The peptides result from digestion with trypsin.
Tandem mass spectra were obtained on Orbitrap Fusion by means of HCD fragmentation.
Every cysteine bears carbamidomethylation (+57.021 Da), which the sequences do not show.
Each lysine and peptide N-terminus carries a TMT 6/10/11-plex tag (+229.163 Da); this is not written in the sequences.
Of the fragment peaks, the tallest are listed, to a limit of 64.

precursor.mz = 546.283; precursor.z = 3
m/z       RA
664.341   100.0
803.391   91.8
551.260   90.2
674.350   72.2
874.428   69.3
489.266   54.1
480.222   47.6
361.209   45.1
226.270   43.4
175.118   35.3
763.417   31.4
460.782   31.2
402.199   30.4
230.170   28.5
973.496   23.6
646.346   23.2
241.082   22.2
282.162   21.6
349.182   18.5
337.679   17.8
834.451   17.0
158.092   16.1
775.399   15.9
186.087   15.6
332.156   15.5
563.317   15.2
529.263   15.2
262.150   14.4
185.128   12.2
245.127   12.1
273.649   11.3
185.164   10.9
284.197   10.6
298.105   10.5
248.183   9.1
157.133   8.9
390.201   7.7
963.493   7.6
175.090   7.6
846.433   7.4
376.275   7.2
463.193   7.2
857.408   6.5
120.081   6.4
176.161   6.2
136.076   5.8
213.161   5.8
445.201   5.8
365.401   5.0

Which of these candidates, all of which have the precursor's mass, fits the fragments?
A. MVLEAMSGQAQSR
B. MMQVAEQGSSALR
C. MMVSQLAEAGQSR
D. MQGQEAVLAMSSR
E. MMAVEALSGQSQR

Select D (MQGQEAVLAMSSR). b and y ions matched in the spectrum: 3 for A, 2 for B, 3 for C, 15 for D and 4 for E.

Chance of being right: 0.99
Matched peaks:
y6+: 664.341
b5+: 803.391
y5+: 551.260
b4+: 674.350
b6+: 874.428
b2+: 489.266
y4+: 480.222
b1+: 361.209
y1+: 175.118
y7+: 763.417
whole tag: 230.170
b7+: 973.496
y3+: 349.182
y8+: 834.451
y1-NH3+: 158.092
a5+: 775.399
internal QG: 186.087
y3-NH3+: 332.156
b3-NH3+: 529.263
y2+: 262.150
internal LA: 185.128
y2-NH3+: 245.127
internal VL-CO: 185.164
internal AVL: 284.197
internal LA-CO: 157.133
y9+: 963.493
a6+: 846.433
y4-NH3+: 463.193
b6-NH3+: 857.408
internal VL: 213.161